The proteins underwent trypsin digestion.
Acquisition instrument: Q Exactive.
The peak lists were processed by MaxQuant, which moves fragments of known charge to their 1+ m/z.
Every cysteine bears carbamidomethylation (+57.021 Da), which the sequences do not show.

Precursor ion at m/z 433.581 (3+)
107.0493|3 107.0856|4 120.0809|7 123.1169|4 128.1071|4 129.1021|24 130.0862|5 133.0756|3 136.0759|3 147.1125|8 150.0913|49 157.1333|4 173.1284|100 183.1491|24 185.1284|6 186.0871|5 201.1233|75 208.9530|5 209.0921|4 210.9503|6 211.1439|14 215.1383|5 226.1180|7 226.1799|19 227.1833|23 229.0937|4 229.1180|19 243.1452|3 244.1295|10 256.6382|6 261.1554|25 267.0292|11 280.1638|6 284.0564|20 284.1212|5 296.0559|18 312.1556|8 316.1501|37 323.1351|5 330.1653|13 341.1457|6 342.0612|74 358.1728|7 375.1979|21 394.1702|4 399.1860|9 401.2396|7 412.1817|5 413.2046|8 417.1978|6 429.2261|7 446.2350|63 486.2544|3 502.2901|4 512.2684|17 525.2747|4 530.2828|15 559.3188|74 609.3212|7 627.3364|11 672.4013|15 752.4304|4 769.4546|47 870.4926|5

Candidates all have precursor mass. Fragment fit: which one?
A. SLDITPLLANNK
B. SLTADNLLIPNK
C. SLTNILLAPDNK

A fits best.

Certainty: very high
Peak labels: {"y1-H2O": 129.10, "y1-NH3": 130.09, "y1": 147.11, "internal LA-CO": 157.13, "a2": 173.13, "internal PL-CO": 183.15, "internal LA": 185.13, "internal AN": 186.09, "b2": 201.12, "internal PL": 211.14, "internal IT": 215.14, "internal NN": 229.09, "internal LD": 229.12, "y2-H2O": 243.15, "y2-NH3": 244.13, "y2": 261.16, "y5++": 280.16, "internal DIT-H2O": 312.16, "b3": 316.15, "internal DIT": 330.17, "y3-NH3": 358.17, "y3": 375.20, "y4": 446.24, "a5": 502.29, "b5-H2O": 512.27, "b5": 530.28, "y5": 559.32, "b6-H2O": 609.32, "b6": 627.34, "y6": 672.40, "y7-NH3": 752.43, "y7": 769.45}